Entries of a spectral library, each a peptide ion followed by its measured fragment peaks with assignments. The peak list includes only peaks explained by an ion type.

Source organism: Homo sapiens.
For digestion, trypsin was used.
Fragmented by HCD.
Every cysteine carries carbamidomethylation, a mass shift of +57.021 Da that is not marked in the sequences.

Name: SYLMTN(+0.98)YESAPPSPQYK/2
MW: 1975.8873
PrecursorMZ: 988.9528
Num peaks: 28
129.102 3 y1-H2O+
136.075 8 imm. Y
147.112 3 y1+
217.136 3 int(LM-CO)
223.107 23 a2+
226.118 3 int(PQ)
233.094 5 b2-H2O+
245.131 4 int(LM)
251.102 54 b2+
310.176 5 y2+
346.178 5 b3-H2O+
364.186 47 b3+
380.143 3 int(TN(+0.98)Y)
495.228 4 b4+
535.287 26 y4+
670.323 3 int(PPSPQY)
719.372 8 y6+
741.839 3 y13++
798.420 5 y7-H2O+
816.424 100 y7+
856.348 3 b7-H2O+
887.461 10 y8+
974.493 15 y9+
1103.537 17 y10+
1266.600 5 y11+
1381.621 17 y12+
1482.673 16 y13+
1613.716 5 y14+
ID confidence: 0.99